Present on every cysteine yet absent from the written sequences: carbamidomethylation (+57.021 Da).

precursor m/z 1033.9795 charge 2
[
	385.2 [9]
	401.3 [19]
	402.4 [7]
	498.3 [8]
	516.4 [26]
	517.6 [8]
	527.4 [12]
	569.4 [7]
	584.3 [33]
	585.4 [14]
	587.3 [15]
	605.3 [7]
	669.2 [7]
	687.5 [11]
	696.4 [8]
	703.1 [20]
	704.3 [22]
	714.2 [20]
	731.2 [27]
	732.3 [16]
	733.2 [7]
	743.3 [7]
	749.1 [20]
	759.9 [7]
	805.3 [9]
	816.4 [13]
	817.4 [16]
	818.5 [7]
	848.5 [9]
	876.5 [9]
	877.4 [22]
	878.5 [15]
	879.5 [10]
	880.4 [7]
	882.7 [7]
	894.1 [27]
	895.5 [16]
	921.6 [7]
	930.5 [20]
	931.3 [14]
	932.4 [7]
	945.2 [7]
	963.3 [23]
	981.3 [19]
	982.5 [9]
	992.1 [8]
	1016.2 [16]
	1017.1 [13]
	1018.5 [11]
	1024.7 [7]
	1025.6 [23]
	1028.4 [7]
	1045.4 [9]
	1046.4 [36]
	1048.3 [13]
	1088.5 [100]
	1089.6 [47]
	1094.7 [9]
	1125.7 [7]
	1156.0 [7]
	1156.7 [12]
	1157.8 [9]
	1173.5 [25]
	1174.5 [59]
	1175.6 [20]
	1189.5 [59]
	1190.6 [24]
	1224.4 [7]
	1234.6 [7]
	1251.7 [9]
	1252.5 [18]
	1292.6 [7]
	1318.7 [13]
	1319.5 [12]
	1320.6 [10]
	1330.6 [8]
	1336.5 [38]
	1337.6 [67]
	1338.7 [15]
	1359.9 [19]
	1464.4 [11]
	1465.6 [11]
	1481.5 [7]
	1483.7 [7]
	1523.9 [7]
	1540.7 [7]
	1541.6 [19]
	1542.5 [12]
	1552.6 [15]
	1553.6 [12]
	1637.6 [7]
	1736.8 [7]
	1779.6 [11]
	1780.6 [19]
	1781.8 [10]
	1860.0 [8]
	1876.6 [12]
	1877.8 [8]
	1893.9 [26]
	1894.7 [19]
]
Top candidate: [Gln->pyro-Glu]-QTSLNGFYQDNGGDADLLR
Confidence in the match: secure
Modifications: cyclisation to pyroglutamate on the N-terminus
Molecular formula: C88H131N25O33
Calculated mass: 2065.9341 Da
Error: +5.0 ppm
Share of listed intensity explained: 32%
Bond coverage: 11 of 18
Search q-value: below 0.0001
Taxon: Escherichia coli
Precursor neutral mass: 2065.944 Da
Residues whose order the peaks leave open: Q1-N5, G12-D14, L18-R19
Peak labels: 401.3 y3, 516.4 y4, 587.3 y5, 816.4 y8, 930.5 y9, 1045.4 y10, 1173.5 y11, 1336.5 y12, 1483.7 y13, 1540.7 y14, 527.4 b5, 584.3 b6, 731.2 b7, 894.1 b8, 1779.6 b17, 498.3 y4-H2O, 569.4 y5-H2O, 1028.4 y10-NH3, 1637.6 y15-NH3, 714.2 b7-NH3, 876.5 b8-H2O, 877.4 b8-NH3, 1234.6 b11-NH3, 385.2 a4, 1337.6 a13, 402.4 y3 13C, 585.4 b6 13C, 732.3 b7 13C, 878.5 b8-NH3 13C, 931.3 y9 13C

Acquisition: The sample originates from Escherichia coli. Sample details: material: cells. Digestion enzyme: trypsin. Fragmentation was carried out by CID, with LTQ Orbitrap Elite as the instrument. The fragment scans are low resolution (about ±0.5 m/z).